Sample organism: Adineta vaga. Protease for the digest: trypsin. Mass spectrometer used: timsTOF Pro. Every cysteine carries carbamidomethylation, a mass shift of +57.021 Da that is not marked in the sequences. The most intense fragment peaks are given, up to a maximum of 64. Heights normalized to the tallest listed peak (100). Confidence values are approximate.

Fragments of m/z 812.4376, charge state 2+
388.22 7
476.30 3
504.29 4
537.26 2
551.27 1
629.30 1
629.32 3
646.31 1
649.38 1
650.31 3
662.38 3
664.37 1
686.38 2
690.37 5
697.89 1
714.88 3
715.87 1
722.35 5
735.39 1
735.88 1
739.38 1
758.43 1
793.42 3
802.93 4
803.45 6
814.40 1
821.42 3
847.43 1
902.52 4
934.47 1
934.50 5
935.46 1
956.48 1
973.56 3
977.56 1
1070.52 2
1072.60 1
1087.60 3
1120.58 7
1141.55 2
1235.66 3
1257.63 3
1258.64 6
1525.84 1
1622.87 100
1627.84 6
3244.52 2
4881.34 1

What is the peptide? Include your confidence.
GPVLHWLVANFQDK (confidence 0.99)

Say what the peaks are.
1120.58 [y9], 803.45 [b7], 934.50 [y8], 690.37 [b6], 722.35 [y6], 902.52 [b8], 504.29 [b5], 629.32 [y10^2], 1257.63 [y10], 821.42 [y7], 1087.60 [b10], 973.56 [b9], 662.38 [a6], 537.26 [y4], 739.38 [b13^2], 735.39 [y12^2]

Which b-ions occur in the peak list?
b5, b6, b7, b8, b9, b10 and b13.

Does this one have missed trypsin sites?
None were missed.

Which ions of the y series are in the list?
y4, y6, y7, y8, y9, y10 and y12.